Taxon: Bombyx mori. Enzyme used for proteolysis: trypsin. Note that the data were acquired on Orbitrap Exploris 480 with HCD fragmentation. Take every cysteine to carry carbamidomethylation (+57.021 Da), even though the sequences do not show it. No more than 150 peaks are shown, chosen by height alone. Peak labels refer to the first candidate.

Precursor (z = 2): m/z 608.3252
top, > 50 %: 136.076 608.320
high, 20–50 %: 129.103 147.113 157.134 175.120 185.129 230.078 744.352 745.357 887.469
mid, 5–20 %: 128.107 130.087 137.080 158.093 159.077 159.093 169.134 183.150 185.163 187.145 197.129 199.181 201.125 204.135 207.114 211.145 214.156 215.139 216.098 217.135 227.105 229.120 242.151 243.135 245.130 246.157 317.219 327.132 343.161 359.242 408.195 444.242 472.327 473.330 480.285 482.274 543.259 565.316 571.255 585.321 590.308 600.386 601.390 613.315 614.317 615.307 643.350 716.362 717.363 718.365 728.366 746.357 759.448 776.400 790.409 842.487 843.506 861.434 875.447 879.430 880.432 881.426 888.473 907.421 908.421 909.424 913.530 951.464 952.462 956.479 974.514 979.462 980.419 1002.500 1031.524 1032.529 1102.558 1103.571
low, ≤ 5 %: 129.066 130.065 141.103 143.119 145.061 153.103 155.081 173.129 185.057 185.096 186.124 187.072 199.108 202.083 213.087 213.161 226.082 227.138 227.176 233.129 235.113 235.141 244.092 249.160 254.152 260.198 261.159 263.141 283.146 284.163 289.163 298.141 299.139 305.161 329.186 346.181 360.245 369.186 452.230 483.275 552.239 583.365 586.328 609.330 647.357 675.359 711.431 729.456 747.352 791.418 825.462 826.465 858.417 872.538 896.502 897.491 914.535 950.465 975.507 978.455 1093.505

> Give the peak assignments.
147.113	y1 +K
204.135	y2 +G
317.219	y3 +L
480.285	y4 +Y
643.350	y5 +Y
790.409	y6 +F
887.469	y7 +P
444.242	y7(2+)
1031.524	y9 +GS
1102.558	y10 +A
185.129	b2 +IA
242.151	b3 +G
329.186	b4 +S
129.103	y1-H2O
130.087	y1-NH3
186.124	y2-H2O
157.134	a2
214.156	a3
216.098	internal AGS
408.195	internal PFY
571.255	internal PFYY
136.076	immonium Y
137.080	immonium Y+i
791.418	y6+i
888.473	y7+i
1032.529	y9+i
1103.571	y10+i

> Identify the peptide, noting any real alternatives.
{"IAGSPFYYLGK": "almost certain, 99%"}

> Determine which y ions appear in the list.
y1, y2, y3, y4, y5, y6, y7, y9 and y10.

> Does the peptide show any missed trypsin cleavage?
Zero missed sites.